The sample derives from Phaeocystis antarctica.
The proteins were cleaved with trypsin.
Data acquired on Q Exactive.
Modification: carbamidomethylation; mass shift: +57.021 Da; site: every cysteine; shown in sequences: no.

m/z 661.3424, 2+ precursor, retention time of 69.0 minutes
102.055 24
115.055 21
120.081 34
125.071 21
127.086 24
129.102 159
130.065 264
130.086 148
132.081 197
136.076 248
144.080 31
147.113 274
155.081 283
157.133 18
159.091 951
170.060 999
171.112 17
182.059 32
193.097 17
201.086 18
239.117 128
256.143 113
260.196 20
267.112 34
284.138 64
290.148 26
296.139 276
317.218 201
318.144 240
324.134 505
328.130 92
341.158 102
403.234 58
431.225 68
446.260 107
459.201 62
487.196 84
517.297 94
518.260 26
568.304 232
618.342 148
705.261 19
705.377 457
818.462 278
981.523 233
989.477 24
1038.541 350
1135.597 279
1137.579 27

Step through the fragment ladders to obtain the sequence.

Precursor neutral mass is 1320.670 Da (m/z 661.3424, charge state 2+).

Take water plus a proton (19.018) as the start and read the y series from the C-terminus:
y1 147.113: +128.095 = K
y2 260.196: +113.083 = L/I
y3 317.218: +57.022 = G
y4 446.260: +129.042 = E
y5 517.297: +71.037 = A
y6 618.342: +101.045 = T
y7 705.377: +87.035 = S
y8 818.462: +113.085 = L/I
y9 981.523: +163.061 = Y
y10 1038.541: +57.018 = G
y11 1135.597: +97.056 = P
Delta mass, final y ion to intact peptide (MH+): 186.08 = W

For the b series, read from the N-terminus and start from a proton (1.007):
b2 284.138: +283.131 = possibly P + W (order not shown)
b3 341.158: +57.020 = G

The match is WPGYLSTAEGIK (calculated mass 1320.671 Da). The steps do not tell L from I, so the letters chosen there are not shown by the ladders.

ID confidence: 99%
Fragment annotation: 102.06 is immonium E; 127.09 is internal PG-CO; 129.10 is y1-H2O; 130.09 is y1-NH3; 136.08 is immonium Y; 147.11 is y1; 155.08 is internal PG; 159.09 is immonium W; 171.11 is internal GI; 201.09 is internal AE; 256.14 is a2; 260.20 is y2; 284.14 is b2; 317.22 is y3; 318.14 is internal PGY; 341.16 is b3; 431.23 is internal PGYL; 446.26 is y4; 517.30 is y5; 518.26 is internal PGYLS; 568.30 is y11 2+; 618.34 is y6; 705.38 is y7; 818.46 is y8; 981.52 is y9; 1038.54 is y10; 1135.60 is y11